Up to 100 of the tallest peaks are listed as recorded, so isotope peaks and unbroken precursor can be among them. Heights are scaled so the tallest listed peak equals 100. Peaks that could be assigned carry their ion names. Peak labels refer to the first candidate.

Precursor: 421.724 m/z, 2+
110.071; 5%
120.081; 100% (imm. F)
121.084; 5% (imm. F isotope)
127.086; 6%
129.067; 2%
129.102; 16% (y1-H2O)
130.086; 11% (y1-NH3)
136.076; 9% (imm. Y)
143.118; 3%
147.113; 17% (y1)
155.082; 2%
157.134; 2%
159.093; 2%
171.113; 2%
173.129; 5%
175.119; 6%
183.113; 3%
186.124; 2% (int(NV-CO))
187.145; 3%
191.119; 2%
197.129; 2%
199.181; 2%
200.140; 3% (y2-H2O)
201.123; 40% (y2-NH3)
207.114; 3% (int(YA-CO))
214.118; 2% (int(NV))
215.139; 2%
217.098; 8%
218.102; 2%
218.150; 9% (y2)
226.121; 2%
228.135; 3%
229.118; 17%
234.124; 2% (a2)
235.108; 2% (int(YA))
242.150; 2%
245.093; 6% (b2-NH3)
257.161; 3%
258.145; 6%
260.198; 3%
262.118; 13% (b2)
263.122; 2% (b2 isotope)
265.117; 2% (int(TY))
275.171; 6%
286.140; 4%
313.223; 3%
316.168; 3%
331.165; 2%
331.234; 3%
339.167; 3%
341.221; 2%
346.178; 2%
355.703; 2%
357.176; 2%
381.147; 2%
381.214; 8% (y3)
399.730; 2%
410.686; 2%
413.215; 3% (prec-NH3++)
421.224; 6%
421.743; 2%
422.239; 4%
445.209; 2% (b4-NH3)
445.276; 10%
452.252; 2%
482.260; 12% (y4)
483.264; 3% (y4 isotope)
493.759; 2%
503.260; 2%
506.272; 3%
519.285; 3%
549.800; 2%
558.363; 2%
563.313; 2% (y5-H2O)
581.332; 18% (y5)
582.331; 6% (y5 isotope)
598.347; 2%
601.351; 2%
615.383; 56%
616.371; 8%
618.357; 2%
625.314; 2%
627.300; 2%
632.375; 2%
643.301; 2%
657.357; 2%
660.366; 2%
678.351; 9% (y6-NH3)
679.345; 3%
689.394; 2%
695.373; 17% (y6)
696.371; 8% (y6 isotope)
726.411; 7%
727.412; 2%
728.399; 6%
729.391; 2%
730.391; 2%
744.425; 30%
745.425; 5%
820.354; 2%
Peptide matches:
1) FNVTYAK | confident
Mods: none; Monoisotopic mass: 841.4334 Da; Explained intensity: 52%; Measured neutral mass: 841.433 Da; Residues the ladder does not order: none
Likely also present: VEGLGLQK/2 at m/z 422.25, with b2 229.118, y2 275.171, b3 286.140, y4 445.276, y5 558.363, y6 615.383, y7 744.425

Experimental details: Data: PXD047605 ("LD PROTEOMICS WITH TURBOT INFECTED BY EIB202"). The sample was obtained from Scophthalmus maximus. Sample details: material: liver lipid droplets; time: 48 hours post-injection; treatment: PBS injection (control). Protease: trypsin. Spectra from Q Exactive HF, fragmentation method HCD.